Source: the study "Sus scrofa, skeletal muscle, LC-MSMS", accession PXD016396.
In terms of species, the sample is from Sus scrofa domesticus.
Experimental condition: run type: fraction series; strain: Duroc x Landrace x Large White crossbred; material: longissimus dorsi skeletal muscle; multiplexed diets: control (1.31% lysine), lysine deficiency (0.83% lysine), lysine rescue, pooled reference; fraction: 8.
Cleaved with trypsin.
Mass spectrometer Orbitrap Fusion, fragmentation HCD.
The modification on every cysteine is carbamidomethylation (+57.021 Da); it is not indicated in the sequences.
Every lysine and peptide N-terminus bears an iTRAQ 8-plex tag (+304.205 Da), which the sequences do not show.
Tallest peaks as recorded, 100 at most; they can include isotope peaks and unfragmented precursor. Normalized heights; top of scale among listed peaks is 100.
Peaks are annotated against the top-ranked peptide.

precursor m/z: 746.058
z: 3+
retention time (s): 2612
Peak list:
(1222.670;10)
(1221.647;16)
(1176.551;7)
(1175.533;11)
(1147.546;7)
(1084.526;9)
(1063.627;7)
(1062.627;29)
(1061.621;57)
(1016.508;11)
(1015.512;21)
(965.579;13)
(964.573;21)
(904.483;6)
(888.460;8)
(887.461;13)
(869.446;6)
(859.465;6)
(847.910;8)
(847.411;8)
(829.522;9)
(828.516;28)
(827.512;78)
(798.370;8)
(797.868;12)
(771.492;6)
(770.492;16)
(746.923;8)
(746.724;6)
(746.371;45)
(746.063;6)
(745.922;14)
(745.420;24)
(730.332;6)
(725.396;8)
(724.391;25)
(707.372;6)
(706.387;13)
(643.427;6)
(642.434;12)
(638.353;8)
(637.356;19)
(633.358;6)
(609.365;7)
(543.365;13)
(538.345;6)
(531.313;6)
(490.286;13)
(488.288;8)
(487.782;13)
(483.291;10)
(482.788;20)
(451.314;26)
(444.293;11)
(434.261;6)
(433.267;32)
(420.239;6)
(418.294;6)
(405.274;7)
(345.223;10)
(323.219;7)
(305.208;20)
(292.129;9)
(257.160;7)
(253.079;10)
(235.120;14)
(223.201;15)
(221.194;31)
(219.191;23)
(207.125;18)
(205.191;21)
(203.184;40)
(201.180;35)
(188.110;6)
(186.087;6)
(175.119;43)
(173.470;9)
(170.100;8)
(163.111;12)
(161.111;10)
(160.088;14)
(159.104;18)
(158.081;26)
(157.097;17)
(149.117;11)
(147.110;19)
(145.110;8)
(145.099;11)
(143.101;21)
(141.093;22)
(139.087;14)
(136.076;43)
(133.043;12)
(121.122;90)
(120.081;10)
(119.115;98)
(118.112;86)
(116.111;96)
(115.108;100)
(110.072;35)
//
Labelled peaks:
175.119 y1 +R
345.223 y3 +AV
444.293 y4 +V
543.365 y5 +V
642.434 y6 +V
770.492 y7 +Q
827.512 y8 +G
964.573 y9 +H
482.788 y9²⁺
1061.621 y10 +P
531.313 y10²⁺
1221.647 y11 +C
433.267 b1 +Q
490.286 b2 +G
637.356 b3 +F
724.391 b4 +S
887.461 b5 +Y
1015.512 b6 +Q
1175.533 b7 +C
797.868 b11²⁺
847.411 b12²⁺ +V
257.160 y2-NH3
706.387 b4-H2O
707.372 b4-NH3
869.446 b5-H2O
405.274 a1
609.365 a3
859.465 a5
1147.546 a7
746.063 precursor³⁺
186.087 GQ internal
207.125 PH-CO internal
235.120 PH internal
292.129 YQ internal
110.072 immonium H
133.043 immonium C(cam)
136.076 immonium Y
115.108 reporter ion
116.111 reporter ion
118.112 reporter ion
119.115 reporter ion
121.122 reporter ion
483.291 y9²⁺ 13C
638.353 b3 13C
725.396 b4 13C
771.492 y7 13C
798.370 b11²⁺ 13C
828.516 y8 13C
829.522 y8 13C2
847.910 b12²⁺ 13C
888.460 b5 13C
965.579 y9 13C
1016.508 b6 13C
1062.627 y10 13C
1063.627 y10 13C2
Top hit: QGFSYQCPHGQVVVAVR, 0.99
Chemical formula: C92[13C]7H154N29[15N]O27S
Theoretical neutral mass: 2235.1526 Da
Intensity explained: 66%
Measured neutral mass: 2235.152 Da
Residues whose order the peaks leave open: A15-V16